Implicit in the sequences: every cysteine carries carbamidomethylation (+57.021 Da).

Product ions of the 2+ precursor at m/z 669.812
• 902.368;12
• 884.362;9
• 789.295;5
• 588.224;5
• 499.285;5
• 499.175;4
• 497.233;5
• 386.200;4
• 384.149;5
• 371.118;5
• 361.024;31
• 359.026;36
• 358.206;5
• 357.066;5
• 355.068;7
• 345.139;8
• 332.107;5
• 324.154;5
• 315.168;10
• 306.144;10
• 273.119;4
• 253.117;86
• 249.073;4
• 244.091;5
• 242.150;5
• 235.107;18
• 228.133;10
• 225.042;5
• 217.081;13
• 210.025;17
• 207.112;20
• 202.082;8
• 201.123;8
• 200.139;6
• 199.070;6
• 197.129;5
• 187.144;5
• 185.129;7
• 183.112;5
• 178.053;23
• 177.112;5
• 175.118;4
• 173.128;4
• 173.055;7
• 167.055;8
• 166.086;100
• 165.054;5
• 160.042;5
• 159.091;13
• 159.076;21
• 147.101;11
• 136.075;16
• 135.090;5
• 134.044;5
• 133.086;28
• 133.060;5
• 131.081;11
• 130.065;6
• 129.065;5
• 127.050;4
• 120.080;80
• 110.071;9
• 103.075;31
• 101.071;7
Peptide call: GDTDQASNILASF
Confidence: high
Chemical formula: C56H87N15O23 | Calculated monoisotopic mass: 1337.6099 Da | Cleavages seen: 6 of 12 | Precursor neutral mass: 1337.609 Da | Order taken from the database: G1-D2, T3-A6, S7-N8
Assignments:
y1 +F 166.086
y2 +S 253.117
y3 +A 324.154
b2 +GD 173.055
b6 588.224
b8 +SN 789.295
y2-H2O 235.107
y3-H2O 306.144
b4-H2O 371.118
b5-H2O 499.175
internal AS-CO 131.081
internal AS 159.076
internal LA 185.129
internal DT-H2O 199.070
internal NI-CO 200.139
internal SN 202.082
internal DT 217.081
internal NI 228.133
internal DQ 244.091
internal ASN 273.119
internal DTD 332.107
internal TDQ 345.139
internal ASNI 386.200
imm. Q 101.071
imm. F 120.080

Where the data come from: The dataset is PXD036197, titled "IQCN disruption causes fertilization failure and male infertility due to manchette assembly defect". In terms of species, the sample is from Mus musculus. Recorded for this sample: strain: C57BL/6J; material: testis; time: 8 weeks of age; extract: calmodulin immunoprecipitation eluate. Enzyme: trypsin. Data acquired on Q Exactive HF. Peaks come from MaxQuant's processed lists, in which most multiply charged fragments are given as 1+.